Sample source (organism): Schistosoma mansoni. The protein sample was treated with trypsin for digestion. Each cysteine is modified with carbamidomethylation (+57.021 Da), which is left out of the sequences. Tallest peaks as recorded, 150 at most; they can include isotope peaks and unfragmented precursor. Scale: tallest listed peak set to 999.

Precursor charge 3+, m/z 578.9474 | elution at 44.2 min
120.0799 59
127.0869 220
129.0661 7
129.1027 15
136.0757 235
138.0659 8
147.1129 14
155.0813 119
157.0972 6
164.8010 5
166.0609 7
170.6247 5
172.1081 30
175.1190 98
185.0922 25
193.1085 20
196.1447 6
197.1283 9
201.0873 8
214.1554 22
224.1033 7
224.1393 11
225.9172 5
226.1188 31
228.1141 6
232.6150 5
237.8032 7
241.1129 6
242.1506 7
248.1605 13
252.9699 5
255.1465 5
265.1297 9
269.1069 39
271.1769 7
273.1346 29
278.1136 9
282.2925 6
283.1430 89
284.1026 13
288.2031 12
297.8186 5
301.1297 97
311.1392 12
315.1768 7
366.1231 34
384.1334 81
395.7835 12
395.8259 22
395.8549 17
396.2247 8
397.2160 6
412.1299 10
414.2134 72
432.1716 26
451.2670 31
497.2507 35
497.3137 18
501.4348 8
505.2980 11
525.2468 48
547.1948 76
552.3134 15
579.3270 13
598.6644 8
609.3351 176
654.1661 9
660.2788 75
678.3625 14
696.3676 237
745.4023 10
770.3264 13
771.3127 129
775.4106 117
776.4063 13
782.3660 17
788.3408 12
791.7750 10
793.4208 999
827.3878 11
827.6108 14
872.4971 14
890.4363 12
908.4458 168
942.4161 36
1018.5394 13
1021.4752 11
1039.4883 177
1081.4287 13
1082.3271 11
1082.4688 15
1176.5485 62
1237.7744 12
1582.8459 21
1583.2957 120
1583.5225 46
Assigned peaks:
y(1) +R	175.12
y(2) +I	288.20
y(3) +Y	451.27
y(4) +T	552.31
y(5) +G	609.34
y(6) +S	696.37
y(7) +P	793.42
y(7)^2	397.22
y(8) +D	908.45
y(9) +M	1039.49
y(10) +H	1176.55
b(2) +GP	155.08
b(3) +Q	283.14
b(4) +L	396.22
b(7) +YHM	827.39
b(8) +D	942.42
y(2)-17	271.18
y(6)-18	678.36
y(7)-18	775.41
y(8)-18	890.44
y(13)-17^2	782.37
b(3)-18	265.13
a(2)	127.09
a(3)	255.15
internal PS-28	157.10
internal PS	185.09
internal QL-28	214.16
internal PQ	226.12
internal HM-28	241.11
internal QL	242.15
internal HM	269.11
internal YH-28	273.13
internal YH	301.13
internal HMD	384.13
internal LYH	414.21
internal YHM	432.17
internal YHMD	547.19
imm(Y)	136.08
Possible peptides: {"GPQLYHMDPSGTYIR": "99%"}
Modified residues: none
Mass error: +0.5 ppm
Share of listed intensity explained: 76%
Backbone bonds with an ion: 13 of 14
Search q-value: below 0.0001
Protein match: Proteasome subunit alpha type (A0A3Q0KE53)
Stretches of unproven order: G1-P2